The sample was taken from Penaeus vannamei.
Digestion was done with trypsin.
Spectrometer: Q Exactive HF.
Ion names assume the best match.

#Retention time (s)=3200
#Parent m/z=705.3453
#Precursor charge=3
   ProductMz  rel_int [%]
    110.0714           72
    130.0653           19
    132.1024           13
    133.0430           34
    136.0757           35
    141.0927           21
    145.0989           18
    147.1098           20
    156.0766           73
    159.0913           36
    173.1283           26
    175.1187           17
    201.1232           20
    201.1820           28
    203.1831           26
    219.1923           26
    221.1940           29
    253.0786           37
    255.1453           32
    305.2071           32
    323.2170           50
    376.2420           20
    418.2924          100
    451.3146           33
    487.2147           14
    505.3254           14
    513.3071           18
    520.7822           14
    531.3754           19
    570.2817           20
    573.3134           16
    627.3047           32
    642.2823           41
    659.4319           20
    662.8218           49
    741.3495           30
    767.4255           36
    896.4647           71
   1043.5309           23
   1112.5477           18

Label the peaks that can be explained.
- y1 +H, 156.0766
- y2 +V, 255.1453
- y6, 642.2823
- y7 +V, 741.3495
- b1 +[+304.2054]-I, 418.2924
- b2 +S, 505.3254
- b4 +FD, 767.4255
- b5 +E, 896.4647
- b6 +F, 1043.5309
- Imm-H, 110.0714
- Imm-C(cam), 133.0430

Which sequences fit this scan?
[+304.2054]-ISFDEFC[+57.0215]AVVGNTDVH [0.99]

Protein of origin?
Calcineurin subunit B (C7M84_003325, A0A3R7QTN8), residues 140 to 155.

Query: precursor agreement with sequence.
From the calculated m/z, 705.3437, an error of +2.2 ppm follows.

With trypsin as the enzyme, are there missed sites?
Count: 0.

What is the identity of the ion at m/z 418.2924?
You are looking at b1 at m/z 418.2924, which corresponds to the first residue (I), charge 1+.